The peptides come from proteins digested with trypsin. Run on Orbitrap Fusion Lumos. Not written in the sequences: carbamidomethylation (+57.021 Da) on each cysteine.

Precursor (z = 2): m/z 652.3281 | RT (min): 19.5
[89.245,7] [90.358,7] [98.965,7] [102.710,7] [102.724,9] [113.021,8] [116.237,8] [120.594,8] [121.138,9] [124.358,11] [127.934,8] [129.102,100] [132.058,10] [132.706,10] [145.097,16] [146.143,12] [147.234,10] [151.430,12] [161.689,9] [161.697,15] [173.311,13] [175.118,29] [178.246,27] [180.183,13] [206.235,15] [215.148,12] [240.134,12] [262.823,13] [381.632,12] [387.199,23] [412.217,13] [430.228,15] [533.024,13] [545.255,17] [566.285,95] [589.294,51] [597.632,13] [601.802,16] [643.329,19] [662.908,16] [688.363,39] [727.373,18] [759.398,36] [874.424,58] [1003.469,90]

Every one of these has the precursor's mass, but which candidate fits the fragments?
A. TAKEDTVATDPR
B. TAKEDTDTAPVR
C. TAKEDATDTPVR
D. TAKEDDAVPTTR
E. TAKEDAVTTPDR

The peptide is TAKEDAVTTPDR (E).

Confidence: very high, 99%
Ions assigned: y1 (175.118), y3 (387.199), y5 (589.294), y6 (688.363), y7 (759.398), y8 (874.424), y9 (1003.469), y10 2+ (566.285), y11 2+ (601.802), b4 (430.228), b5 (545.255), b4-H2O (412.217), a2 (145.097)